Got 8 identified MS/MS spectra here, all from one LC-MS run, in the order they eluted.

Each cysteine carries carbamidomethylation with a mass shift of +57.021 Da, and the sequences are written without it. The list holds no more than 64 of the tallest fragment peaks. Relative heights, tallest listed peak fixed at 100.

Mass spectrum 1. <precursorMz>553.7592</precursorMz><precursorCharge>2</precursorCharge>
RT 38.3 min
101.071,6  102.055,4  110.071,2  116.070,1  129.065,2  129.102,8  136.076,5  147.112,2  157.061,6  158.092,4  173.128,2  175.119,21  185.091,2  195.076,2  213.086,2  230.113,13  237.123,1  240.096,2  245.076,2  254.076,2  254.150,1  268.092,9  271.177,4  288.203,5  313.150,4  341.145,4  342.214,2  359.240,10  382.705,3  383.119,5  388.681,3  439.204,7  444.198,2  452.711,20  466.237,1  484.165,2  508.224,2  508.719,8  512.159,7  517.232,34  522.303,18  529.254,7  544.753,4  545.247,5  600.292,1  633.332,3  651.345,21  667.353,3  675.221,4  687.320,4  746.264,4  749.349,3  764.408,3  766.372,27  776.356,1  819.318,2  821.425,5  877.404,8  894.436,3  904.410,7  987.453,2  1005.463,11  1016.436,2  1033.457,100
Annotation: 175.119 -> y1 +R; 288.203 -> y2 +L; 359.240 -> y3 +A; 877.404 -> y7; 439.204 -> y7 2+; 230.113 -> b3 +AAS; 819.318 -> b8; 158.092 -> y1-NH3; 271.177 -> y2-NH3; 342.214 -> y3-NH3; 341.145 -> b4-H2O; 544.753 -> precursor-H2O 2+; 545.247 -> precursor-NH3 2+; 102.055 -> imm(E)
Matches:
1. AASEEMEALR, probability 0.90
Theoretical neutral mass: 1105.5074 Da; Share of listed intensity explained: 20%; Bonds covered: 4 of 9; Taxon: Mus musculus; Precursor neutral mass: 1105.504 Da

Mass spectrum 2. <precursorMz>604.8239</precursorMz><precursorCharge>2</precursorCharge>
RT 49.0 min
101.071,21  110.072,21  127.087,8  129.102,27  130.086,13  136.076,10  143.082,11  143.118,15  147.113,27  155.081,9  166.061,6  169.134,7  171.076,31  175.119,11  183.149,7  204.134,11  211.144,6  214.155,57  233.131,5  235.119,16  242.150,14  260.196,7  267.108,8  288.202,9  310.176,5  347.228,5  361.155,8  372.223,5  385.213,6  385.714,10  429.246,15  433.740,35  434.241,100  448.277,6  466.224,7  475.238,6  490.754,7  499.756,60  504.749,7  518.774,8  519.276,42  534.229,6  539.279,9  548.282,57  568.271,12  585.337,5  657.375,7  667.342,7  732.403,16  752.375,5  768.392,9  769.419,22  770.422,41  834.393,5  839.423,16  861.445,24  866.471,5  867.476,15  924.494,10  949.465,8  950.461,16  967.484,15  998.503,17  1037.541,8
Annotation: 147.113 -> y1 +K; 260.196 -> y2 +I; 347.228 -> y3 +S; 448.277 -> y4 +T; 585.337 -> y5 +H; 732.403 -> y6 +F; 861.445 -> y7 +E; 998.503 -> y8 +H; 499.756 -> y8 2+; 548.282 -> y9 2+ +P; 211.144 -> b2 +IP; 129.102 -> y1-H2O; 130.086 -> y1-NH3; 490.754 -> y8-H2O 2+; 539.279 -> y9-H2O 2+; 466.224 -> b8-H2O 2+; 183.149 -> a2; 110.072 -> imm(H)
Matches:
1. IPHEFHTSIK, probability 0.99
Theoretical neutral mass: 1207.6350 Da; Share of listed intensity explained: 31%; Bonds covered: 9 of 9; Taxon: Mus musculus; Precursor neutral mass: 1207.633 Da

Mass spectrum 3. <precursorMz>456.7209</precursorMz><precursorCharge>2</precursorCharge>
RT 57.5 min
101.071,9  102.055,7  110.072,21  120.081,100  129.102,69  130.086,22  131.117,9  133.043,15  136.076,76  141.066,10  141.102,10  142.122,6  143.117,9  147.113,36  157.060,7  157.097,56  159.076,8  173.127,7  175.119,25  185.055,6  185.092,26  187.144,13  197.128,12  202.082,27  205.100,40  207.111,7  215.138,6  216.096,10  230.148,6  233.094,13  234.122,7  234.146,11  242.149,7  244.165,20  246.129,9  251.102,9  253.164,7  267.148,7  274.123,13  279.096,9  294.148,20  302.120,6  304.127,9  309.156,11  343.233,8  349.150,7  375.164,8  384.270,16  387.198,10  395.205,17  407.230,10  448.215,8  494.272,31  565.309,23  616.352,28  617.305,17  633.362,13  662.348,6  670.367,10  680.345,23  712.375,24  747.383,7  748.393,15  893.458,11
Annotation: 147.113 -> y1 +K; 294.148 -> y2 +M(ox); 407.230 -> y3 +I; 680.345 -> y5 +CL; 233.094 -> b2 +TM; 129.102 -> y1-H2O; 130.086 -> y1-NH3; 230.148 -> y2-CH4SO; 343.233 -> y3-CH4SO; 747.383 -> y6-CH4SO; 205.100 -> a2; 133.043 -> imm(C(cam))
Matches:
1. TMCLIM(ox)K, probability 0.99
Theoretical neutral mass: 911.4279 Da; Share of listed intensity explained: 24%; Bonds covered: 4 of 6; Taxon: Mus musculus; Precursor neutral mass: 911.427 Da

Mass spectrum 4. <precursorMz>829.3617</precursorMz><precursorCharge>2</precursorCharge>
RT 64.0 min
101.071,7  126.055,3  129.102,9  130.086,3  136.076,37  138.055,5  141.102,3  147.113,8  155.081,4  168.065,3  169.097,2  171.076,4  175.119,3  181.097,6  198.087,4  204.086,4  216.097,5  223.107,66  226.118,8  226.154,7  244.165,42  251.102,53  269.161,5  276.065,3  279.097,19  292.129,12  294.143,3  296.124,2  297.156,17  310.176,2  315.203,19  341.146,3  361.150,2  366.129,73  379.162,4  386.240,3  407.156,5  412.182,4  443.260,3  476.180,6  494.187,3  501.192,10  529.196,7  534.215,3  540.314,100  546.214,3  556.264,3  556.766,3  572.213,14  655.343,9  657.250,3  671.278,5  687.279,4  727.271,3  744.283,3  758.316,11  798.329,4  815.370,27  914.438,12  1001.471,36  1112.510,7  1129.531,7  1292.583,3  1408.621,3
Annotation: 147.113 -> y1 +K; 244.165 -> y2 +P; 315.203 -> y3 +A; 386.240 -> y4 +A; 443.260 -> y5 +G; 540.314 -> y6 +P; 655.343 -> y7 +D; 815.370 -> y8 +C; 914.438 -> y9 +V; 1001.471 -> y10 +S; 1129.531 -> y11 +Q; 1292.583 -> y12 +Y; 251.102 -> b2 +SY; 366.129 -> b3 +D; 529.196 -> b4 +Y; 657.250 -> b5 +Q; 744.283 -> b6 +S; 129.102 -> y1-H2O; 130.086 -> y1-NH3; 226.154 -> y2-H2O; 1112.510 -> y11-NH3; 556.264 -> y11-H2O 2+; 223.107 -> a2; 141.102 -> int AP-CO; 155.081 -> int PG; 169.097 -> int AP; 198.087 -> int QS-H2O; 216.097 -> int QS; 226.118 -> int PGA; 276.065 -> int CD; 279.097 -> int YD; 292.129 -> int YQ; 297.156 -> int PGAA; 341.146 -> int DPGA; 361.150 -> int YQS-H2O; 379.162 -> int YQS; 407.156 -> int DYQ; 494.187 -> int DYQS; 101.071 -> imm(Q); 136.076 -> imm(Y); 556.766 -> y11-H2O 2+ isotope
Matches:
1. SYDYQSVCDPGAAPK, probability 0.99
Theoretical neutral mass: 1656.7090 Da; Share of listed intensity explained: 85%; Bonds covered: 13 of 14; Taxon: Mus musculus; Precursor neutral mass: 1656.709 Da

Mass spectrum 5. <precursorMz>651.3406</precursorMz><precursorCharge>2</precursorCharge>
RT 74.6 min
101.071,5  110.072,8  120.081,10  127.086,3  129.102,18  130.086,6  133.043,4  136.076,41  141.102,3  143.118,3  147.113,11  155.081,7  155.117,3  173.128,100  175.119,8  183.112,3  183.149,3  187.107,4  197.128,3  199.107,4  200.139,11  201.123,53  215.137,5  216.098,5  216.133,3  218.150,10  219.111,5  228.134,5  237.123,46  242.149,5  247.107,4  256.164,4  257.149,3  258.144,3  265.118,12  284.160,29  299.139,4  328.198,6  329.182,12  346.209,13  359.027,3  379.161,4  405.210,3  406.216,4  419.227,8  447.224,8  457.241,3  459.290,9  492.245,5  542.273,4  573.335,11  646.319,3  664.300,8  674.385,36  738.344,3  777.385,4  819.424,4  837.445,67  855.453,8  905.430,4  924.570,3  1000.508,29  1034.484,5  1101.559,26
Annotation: 147.113 -> y1 +K; 218.150 -> y2 +A; 346.209 -> y3 +Q; 459.290 -> y4 +L; 573.335 -> y5 +N; 674.385 -> y6 +T; 837.445 -> y7 +Y; 419.227 -> y7 2+; 1000.508 -> y8 +Y; 1101.559 -> y9 +T; 201.123 -> b2 +SL; 129.102 -> y1-H2O; 130.086 -> y1-NH3; 200.139 -> y2-H2O; 328.198 -> y3-H2O; 329.182 -> y3-NH3; 492.245 -> y8-NH3 2+; 542.273 -> y9-H2O 2+; 183.112 -> b2-H2O; 284.160 -> b3-H2O; 447.224 -> b4-H2O; 173.128 -> a2; 197.128 -> int LT-H2O; 215.137 -> int LT; 216.098 -> int TN; 228.134 -> int NL; 237.123 -> int TY-CO; 242.149 -> int LQ; 247.107 -> int TY-H2O; 265.118 -> int TY; 379.161 -> int YTN; 457.241 -> int TNLQ; 101.071 -> imm(Q); 136.076 -> imm(Y)
Matches:
1. SLTYYTNLQAK, probability 0.99
Theoretical neutral mass: 1300.6663 Da; Share of listed intensity explained: 82%; Bonds covered: 9 of 10; Taxon: Mus musculus; Precursor neutral mass: 1300.667 Da

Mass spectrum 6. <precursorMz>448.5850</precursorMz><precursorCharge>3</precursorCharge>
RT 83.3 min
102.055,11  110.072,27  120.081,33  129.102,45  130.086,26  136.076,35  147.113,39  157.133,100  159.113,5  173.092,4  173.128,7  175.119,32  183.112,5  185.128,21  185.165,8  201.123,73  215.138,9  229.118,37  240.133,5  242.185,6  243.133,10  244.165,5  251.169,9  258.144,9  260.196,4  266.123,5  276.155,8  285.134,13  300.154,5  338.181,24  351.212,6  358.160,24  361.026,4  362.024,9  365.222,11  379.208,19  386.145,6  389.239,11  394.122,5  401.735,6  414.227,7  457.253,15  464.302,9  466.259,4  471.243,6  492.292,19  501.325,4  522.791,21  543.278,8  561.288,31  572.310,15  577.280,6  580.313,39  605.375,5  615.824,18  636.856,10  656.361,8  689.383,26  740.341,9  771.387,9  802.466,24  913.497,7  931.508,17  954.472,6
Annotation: 147.113 -> y1 +K; 276.155 -> y2 +E; 389.239 -> y3 +I; 561.288 -> y5 +GD; 689.383 -> y6 +K; 802.466 -> y7 +L; 401.735 -> y7 2+; 931.508 -> y8 +E; 466.259 -> y8 2+; 580.313 -> y10 2+ +DL; 636.856 -> y11 2+ +L; 185.128 -> b2 +AL; 300.154 -> b3 +D; 129.102 -> y1-H2O; 130.086 -> y1-NH3; 258.144 -> y2-H2O; 543.278 -> y5-H2O; 913.497 -> y8-H2O; 457.253 -> y8-H2O 2+; 157.133 -> a2; 201.123 -> int LD-CO; 215.138 -> int LE-CO; 229.118 -> int LD; 242.185 -> int LK; 243.133 -> int LE; 358.160 -> int DLE; 471.243 -> int LDLE; 102.055 -> imm(E)
Matches:
1. ALDLELKGDIEK, probability 0.99
Theoretical neutral mass: 1342.7344 Da; Share of listed intensity explained: 60%; Bonds covered: 10 of 11; Taxon: Mus musculus; Precursor neutral mass: 1342.733 Da

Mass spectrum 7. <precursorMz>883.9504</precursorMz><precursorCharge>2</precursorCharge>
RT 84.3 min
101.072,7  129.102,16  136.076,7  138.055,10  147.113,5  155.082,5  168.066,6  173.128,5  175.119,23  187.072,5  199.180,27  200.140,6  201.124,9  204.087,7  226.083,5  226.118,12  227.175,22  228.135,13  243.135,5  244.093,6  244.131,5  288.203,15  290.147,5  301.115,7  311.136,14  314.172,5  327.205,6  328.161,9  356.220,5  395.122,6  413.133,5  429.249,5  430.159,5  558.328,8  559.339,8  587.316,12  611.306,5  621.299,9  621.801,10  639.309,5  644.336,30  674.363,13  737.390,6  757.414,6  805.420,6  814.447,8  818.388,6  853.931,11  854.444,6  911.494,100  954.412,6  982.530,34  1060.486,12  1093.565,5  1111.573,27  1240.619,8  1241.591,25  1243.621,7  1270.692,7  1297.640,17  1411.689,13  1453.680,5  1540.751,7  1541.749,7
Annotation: 175.119 -> y1 +R; 290.147 -> y2 +D; 587.316 -> y5 +PSL; 644.336 -> y6 +G; 757.414 -> y7 +L; 814.447 -> y8 +G; 911.494 -> y9 +P; 982.530 -> y10 +A; 1111.573 -> y11 +E; 1240.619 -> y12 +E; 1297.640 -> y13 +G; 1411.689 -> y14 +N; 1540.751 -> y15 +E; 227.175 -> b2 +IL; 356.220 -> b3 +E; 1093.565 -> y11-H2O; 818.388 -> y16-H2O 2+; 639.309 -> b6-NH3; 199.180 -> a2; 155.082 -> int PG; 173.128 -> int SL-CO; 187.072 -> int GE; 201.124 -> int SL; 226.083 -> int EN-H2O; 226.118 -> int APG; 228.135 -> int GLG; 243.135 -> int LE; 244.093 -> int EN; 301.115 -> int ENG; 430.159 -> int ENGE; 1541.749 -> y15 isotope
Matches:
1. ILENGEEAPGLGPSLDR, probability 0.99
Theoretical neutral mass: 1765.8846 Da; Share of listed intensity explained: 61%; Bonds covered: 13 of 16; Taxon: Mus musculus; Precursor neutral mass: 1765.886 Da

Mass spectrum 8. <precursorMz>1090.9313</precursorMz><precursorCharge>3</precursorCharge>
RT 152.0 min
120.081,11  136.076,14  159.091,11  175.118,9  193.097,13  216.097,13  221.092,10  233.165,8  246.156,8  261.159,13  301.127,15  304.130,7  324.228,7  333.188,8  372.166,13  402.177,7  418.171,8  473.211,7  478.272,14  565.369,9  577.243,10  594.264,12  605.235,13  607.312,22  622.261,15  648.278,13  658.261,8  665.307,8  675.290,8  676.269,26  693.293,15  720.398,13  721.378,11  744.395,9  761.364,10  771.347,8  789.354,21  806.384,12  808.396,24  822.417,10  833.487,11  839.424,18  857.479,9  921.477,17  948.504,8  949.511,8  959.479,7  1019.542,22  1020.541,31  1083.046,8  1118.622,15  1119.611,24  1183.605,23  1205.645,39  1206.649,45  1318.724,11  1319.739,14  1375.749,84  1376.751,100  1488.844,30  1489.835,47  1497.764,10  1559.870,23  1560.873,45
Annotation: 175.118 -> y1 +R; 246.156 -> y2 +A; 333.188 -> y3 +S; 808.396 -> y7; 921.477 -> y8 +I; 1020.541 -> y9 +V; 1183.605 -> y10 +Y; 1497.764 -> y13 +SNL; 261.159 -> b2 +LF; 839.424 -> b7; 744.395 -> y7-CH4SO; 857.479 -> y8-CH4SO; 1119.611 -> y10-CH4SO; 233.165 -> a2; 120.081 -> imm(F); 136.076 -> imm(Y)
Matches:
1. LFYTSNIPIILQSALVSNLYVISQM(ox)LSAR, probability 0.90
Theoretical neutral mass: 3269.7734 Da; Share of listed intensity explained: 21%; Bonds covered: 10 of 28; Taxon: Mus musculus; Precursor neutral mass: 3269.772 Da
Another precursor seems to contribute: GYTNWAIGLSVADLIESMLK (2+, m/z 1091.07): 221.092 -> b2; 607.312 -> y5; 622.261 -> b5; 693.293 -> b6; 720.398 -> y6; 806.384 -> b7; 948.504 -> y8; 1019.542 -> y9; 1205.645 -> y11; 1318.724 -> y12; 1375.749 -> y13; 1559.870 -> y15

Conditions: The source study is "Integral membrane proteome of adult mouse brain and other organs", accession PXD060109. Source species: Mus musculus. Sample conditions: genotype: wild type; material: bladder; extract: integral membrane fraction (carbonate-extracted); time: adult. Proteins were proteolysed with trypsin.